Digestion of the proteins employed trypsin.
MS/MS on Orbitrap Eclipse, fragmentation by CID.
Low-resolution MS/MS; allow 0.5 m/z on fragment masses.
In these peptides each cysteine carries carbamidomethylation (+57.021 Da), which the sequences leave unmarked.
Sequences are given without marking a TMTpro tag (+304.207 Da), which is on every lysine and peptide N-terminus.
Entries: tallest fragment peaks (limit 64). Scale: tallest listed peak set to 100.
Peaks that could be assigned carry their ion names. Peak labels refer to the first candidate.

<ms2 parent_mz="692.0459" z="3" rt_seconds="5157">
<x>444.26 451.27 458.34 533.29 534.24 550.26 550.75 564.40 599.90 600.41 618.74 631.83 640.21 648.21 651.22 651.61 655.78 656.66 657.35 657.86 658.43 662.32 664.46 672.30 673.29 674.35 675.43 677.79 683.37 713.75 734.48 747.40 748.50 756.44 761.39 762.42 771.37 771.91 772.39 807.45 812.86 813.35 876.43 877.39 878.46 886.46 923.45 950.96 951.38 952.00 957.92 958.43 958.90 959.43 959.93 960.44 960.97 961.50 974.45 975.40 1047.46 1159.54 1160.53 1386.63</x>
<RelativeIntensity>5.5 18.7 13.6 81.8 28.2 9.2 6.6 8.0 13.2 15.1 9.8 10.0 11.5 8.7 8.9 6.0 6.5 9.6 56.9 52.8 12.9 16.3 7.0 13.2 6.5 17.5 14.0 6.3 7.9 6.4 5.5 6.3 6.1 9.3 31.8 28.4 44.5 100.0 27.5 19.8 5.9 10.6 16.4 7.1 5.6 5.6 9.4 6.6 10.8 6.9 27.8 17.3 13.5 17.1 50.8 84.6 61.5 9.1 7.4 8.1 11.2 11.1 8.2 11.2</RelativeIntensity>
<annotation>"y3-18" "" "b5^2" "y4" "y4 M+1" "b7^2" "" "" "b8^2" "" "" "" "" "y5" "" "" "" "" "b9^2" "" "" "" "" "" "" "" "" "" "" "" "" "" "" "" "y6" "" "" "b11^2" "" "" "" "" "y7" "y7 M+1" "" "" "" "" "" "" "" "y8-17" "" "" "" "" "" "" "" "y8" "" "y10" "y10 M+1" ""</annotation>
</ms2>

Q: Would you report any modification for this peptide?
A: No.

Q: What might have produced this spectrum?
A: ERVPELAVDLDAWTR
P(correct): 99%

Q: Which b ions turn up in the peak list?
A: b5, b7, b8, b9 and b11.

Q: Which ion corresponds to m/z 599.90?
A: The m/z 599.90 peak is b8^2, meaning the first 8 residues (ERVPELAV), charge 2+.

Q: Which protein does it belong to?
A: EhpF (KY5_6965c, A0A291QKJ4), residues 14 to 28.